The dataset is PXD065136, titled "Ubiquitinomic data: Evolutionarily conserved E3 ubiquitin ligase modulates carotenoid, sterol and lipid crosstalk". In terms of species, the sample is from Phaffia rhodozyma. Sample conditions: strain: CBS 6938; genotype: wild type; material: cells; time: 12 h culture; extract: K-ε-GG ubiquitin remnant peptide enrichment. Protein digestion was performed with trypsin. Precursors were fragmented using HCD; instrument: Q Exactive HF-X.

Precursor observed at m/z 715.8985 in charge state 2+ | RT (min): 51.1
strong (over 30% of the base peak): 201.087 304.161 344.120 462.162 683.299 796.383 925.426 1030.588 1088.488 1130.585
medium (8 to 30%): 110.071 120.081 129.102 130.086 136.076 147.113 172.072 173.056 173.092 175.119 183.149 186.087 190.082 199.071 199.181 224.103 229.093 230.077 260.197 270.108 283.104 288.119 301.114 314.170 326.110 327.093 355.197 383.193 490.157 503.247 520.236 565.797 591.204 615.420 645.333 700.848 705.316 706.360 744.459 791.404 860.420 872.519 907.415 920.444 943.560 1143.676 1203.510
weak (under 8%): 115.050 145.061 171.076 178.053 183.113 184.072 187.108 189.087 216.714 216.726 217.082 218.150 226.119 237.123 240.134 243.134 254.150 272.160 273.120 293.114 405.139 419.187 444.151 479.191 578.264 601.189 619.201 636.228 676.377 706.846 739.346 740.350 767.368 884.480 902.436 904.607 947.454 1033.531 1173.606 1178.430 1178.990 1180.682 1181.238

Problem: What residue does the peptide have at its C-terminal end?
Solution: K, that is, lysine.

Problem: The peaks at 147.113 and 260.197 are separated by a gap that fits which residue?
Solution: The residue matching the gap of 113.084 is leucine or isoleucine (L/I), residue mass 113.084.

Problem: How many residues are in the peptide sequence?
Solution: Peptide length = 12 residues.

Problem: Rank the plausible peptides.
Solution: ESALSAQEK(+114.04)LLK
ID confidence: confident, 99%

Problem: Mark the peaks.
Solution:
y1-H2O 129.10
y1-NH3 130.09
y1 147.11
a2 189.09
b2-H2O 199.07
b2 217.08
y2 260.20
b3-H2O 270.11
b3 288.12
b4-H2O 383.19
y4 615.42
y5 744.46
y6 872.52
y7 943.56
y8 1030.59
y9 1143.68
Likely co-fragmented peptide: GGNDYEIYTDER, charge 2, m/z 716.31; its peaks: b2 115.05, y1 175.12, b3 229.09, y2 304.16, b4 344.12, y3 419.19, y4 520.24, b6 636.23, y5 683.30, y6 796.38, y7 925.43, y8 1088.49, y9 1203.51